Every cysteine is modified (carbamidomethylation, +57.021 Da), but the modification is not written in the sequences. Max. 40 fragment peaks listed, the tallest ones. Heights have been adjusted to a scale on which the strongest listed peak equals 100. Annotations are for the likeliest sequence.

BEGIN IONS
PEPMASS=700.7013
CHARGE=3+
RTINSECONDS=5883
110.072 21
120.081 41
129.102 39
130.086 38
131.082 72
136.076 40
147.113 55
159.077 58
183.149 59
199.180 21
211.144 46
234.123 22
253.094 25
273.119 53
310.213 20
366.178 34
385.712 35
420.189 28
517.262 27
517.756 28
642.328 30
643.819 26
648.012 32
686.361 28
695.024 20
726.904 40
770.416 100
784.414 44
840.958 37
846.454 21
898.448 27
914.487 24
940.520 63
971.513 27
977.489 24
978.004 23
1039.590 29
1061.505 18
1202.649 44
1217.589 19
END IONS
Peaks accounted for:
y1 147.11
y5 517.26
y7 770.42
y7²⁺ 385.71
y9 940.52
y10 1039.59
y11 1202.65
y13²⁺ 726.90
y14²⁺ 784.41
y16²⁺ 914.49
y17²⁺ 971.51
y17³⁺ 648.01
b2 159.08
b3 273.12
b4 420.19
b8 898.45
b9 1061.51
b11 1217.59
b18²⁺ 977.49
y1-H2O 129.10
y1-NH3 130.09
a2 131.08
p-NH3³⁺ 695.02
int(IP-CO) 183.15
int(IP) 211.14
int(DH) 253.09
int(LDH) 366.18
H immonium 110.07
F immonium 120.08
Y immonium 136.08
Candidates, best first:
1. SANFLDHLYVGIPRPSGEK [very high]
Chemical formula: C95H146N26O28; Theoretical neutral mass: 2099.0800 Da; Share of listed intensity explained: 82%; Backbone bonds with an ion: 12 of 18; Protein match: T-cell immunomodulatory protein (ITFG1, Q8TB96); Position in protein: 508-526; Species: Homo sapiens; Measured neutral mass: 2099.082 Da; Order not shown by the fragments: S1-A2, H7-L8, P13-R14, P15-E18

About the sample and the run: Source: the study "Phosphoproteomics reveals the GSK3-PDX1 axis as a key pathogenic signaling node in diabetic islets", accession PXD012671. The study's record names Homo sapiens and Mus musculus. Sample conditions: material: pancreatic islets. The protease here was trypsin. Measured on Q Exactive (HCD).